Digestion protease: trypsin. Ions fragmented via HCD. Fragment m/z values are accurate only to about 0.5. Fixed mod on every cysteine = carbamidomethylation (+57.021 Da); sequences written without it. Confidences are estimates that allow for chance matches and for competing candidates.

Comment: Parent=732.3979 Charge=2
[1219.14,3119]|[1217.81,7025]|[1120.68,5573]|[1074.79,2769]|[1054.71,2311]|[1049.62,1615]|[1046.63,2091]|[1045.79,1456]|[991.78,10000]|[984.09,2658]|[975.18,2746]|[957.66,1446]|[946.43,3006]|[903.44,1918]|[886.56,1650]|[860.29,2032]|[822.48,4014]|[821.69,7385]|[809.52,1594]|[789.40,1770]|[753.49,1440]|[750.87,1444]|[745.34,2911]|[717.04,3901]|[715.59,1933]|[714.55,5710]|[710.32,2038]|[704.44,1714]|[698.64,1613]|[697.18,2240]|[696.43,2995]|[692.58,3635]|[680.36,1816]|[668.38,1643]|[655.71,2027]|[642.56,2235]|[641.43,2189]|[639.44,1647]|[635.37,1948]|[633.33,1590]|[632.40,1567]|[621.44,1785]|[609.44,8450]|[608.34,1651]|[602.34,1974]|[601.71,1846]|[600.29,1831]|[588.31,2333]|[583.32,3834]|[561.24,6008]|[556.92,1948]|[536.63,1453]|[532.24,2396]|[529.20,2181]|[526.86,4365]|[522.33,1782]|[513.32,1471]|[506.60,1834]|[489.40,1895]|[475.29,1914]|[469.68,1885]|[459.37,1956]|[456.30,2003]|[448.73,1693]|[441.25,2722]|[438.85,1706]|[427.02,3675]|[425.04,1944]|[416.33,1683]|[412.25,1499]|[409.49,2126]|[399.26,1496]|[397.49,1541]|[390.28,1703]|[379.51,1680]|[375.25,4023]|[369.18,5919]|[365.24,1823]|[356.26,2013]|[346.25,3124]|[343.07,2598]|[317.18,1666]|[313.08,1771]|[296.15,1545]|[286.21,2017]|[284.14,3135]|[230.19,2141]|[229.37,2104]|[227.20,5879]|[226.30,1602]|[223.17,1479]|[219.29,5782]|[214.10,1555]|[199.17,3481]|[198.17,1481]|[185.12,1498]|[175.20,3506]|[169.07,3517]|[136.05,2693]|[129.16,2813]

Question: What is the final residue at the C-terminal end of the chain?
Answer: It is arginine (R).

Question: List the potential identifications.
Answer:
#1 FVPEGIEGIIAYR (prob. 99%)

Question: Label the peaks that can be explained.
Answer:
  136.05 Y immonium
  175.20 y1+
  219.29 a2+
  229.37 b2-H2O+
  409.49 y3+
  522.33 y4+
  561.24 y10++
  609.44 y11++
  635.37 y5+
  692.58 y6+
  821.69 y7+
  991.78 y9+
  1120.68 y10+
  1217.81 y11+

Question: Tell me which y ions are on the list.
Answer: y1, y3, y4, y5, y6, y7, y9, y10 and y11.

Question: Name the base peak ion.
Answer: The peak at m/z 991.78 belongs to y9+, i.e. the last 9 residues (GIEGIIAYR), charge 1+.

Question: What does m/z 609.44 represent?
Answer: It is y11++ at m/z 609.44: the last 11 residues (PEGIEGIIAYR), charge 2+.

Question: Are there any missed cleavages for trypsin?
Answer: No.